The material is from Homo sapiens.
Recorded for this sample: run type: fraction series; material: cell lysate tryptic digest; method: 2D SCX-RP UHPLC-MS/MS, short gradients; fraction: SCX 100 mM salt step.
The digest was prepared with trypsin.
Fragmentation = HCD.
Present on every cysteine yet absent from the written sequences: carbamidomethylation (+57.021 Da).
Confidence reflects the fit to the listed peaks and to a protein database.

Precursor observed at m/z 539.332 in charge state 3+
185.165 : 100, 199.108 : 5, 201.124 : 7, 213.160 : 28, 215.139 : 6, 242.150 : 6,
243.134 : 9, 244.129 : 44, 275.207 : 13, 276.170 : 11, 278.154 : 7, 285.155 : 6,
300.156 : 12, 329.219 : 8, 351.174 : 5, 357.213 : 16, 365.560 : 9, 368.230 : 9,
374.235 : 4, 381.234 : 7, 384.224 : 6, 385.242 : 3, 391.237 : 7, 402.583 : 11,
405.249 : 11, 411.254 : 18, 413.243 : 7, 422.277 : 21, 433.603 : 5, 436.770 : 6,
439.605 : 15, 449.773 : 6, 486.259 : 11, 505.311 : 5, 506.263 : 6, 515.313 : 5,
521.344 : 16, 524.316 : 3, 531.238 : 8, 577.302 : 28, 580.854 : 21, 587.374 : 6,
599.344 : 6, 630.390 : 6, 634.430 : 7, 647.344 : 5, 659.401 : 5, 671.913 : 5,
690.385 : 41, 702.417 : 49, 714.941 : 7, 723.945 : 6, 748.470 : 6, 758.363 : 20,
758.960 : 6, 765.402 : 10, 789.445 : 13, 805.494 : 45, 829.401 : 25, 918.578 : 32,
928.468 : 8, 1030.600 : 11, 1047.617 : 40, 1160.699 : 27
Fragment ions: {"y2": 275.207, "y3": 422.277, "y4": 521.344, "y5": 634.430, "y6": 748.470, "y7": 805.494, "y8": 918.578, "y9": 1047.617, "y9 2+": 524.316, "y10": 1160.699, "y10 2+": 580.854, "y11 2+": 630.390, "y12 3+": 439.605, "y13 2+": 702.417, "y14 2+": 758.960, "b2": 213.160, "b4": 357.213, "y3-NH3": 405.249, "y9-NH3": 1030.600, "a2": 185.165, "a4": 329.219, "internal-IS": 201.124, "internal-LQ(deam)-CO": 215.139, "internal-LQ(deam)": 243.134, "internal-SGV": 244.129, "internal-FK": 276.170, "internal-LGN": 285.155, "internal-Q(deam)LG": 300.156, "internal-GNIV": 384.224, "internal-LQ(deam)LG": 413.243}
Assignment: VISGVLQ(deam)LGNIVFKK
Confidence: firm
Lower-ranked matches: none
Elemental formula: C76H130N18O20; Monoisotopic mass: 1614.9709 Da; Explained intensity: 64%; From protein: Myosin-9 (MYH9, P35579); Residues: 342-356; Species: Homo sapiens; Neutral mass: 1614.974 Da